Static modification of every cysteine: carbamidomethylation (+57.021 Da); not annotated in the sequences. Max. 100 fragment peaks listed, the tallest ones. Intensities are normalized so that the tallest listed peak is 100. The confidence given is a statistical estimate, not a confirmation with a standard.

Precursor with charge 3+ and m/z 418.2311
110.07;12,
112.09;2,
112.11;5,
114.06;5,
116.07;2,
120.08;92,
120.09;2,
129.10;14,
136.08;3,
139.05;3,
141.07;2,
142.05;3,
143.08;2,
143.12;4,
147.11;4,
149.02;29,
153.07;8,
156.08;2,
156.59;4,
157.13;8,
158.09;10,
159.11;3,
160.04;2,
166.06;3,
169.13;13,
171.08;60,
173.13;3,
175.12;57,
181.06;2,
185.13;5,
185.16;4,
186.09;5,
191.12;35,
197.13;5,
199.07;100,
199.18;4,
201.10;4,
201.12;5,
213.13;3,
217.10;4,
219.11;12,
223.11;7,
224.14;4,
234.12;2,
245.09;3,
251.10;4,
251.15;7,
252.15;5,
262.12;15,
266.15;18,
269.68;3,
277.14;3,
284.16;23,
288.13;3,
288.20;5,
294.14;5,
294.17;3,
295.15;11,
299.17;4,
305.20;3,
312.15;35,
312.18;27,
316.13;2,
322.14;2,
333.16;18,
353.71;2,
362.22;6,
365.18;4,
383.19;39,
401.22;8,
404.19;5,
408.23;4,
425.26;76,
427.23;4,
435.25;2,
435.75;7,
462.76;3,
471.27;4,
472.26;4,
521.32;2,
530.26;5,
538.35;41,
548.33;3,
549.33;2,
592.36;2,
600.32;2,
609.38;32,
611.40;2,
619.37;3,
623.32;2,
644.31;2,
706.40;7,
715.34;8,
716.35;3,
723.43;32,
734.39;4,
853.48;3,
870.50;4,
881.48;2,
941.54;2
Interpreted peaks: y(1) +R 175.12 | y(2) +H 312.18 | y(2)^2+ 156.59 | y(3) +I 425.26 | y(3)^2+ 213.13 | y(4) +L 538.35 | y(4)^2+ 269.68 | y(5) +A 609.38 | y(5)^2+ 305.20 | y(6) +N 723.43 | y(6)^2+ 362.22 | y(7) +F 870.50 | y(7)^2+ 435.75 | y(8)^2+ +A 471.27 | b(1) +[Delta:H(2)C(2)]-D 142.05 | b(2) +G 199.07 | b(3) +L 312.15 | b(4) +A 383.19 | b(5) +F 530.26 | b(7) +NA 715.34 | y(1)-NH3 158.09 | y(2)-NH3 295.15 | y(3)-NH3 408.23 | y(4)-NH3 521.32 | y(5)-NH3 592.36 | y(6)-NH3 706.40 | y(6)-NH3^2+ 353.71 | y(7)-NH3 853.48 | y(8)-NH3^2+ 462.76 | b(2)-H2O 181.06 | b(4)-H2O 365.18 | a(1) 114.06 | a(2) 171.08 | a(3) 284.16 | internal-LA-CO 157.13 | internal-LA 185.13 | internal-NA 186.09 | internal-AF-CO 191.12 | internal-AF 219.11 | internal-FN-CO 234.12 | internal-IH 251.15 | internal-FN 262.12 | internal-NAL 299.17 | internal-AFN 333.16 | internal-AFNA 404.19 | imm(H) 110.07 | imm(R-NH3) 112.09 | imm(F) 120.08
Peptide candidates:
  [Delta:H(2)C(2)]-DGLAFNALIHR	very likely, 90%
Intensity explained: 78%; Bond coverage: 10 of 10; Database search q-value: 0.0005; Measured neutral mass: 1251.671 Da; Stretches of unproven order: none

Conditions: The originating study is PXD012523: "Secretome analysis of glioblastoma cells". Sample from Homo sapiens. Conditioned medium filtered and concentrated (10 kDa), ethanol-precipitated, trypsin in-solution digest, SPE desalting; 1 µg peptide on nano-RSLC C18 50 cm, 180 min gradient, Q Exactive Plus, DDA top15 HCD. Sample details: strain: LN308 glioblastoma cell line; material: conditioned medium (secretome); medium: serum-free DMEM; extract: ethanol-precipitated proteins, tryptic digest. The proteins were cleaved with trypsin. Peptide fragmentation: HCD.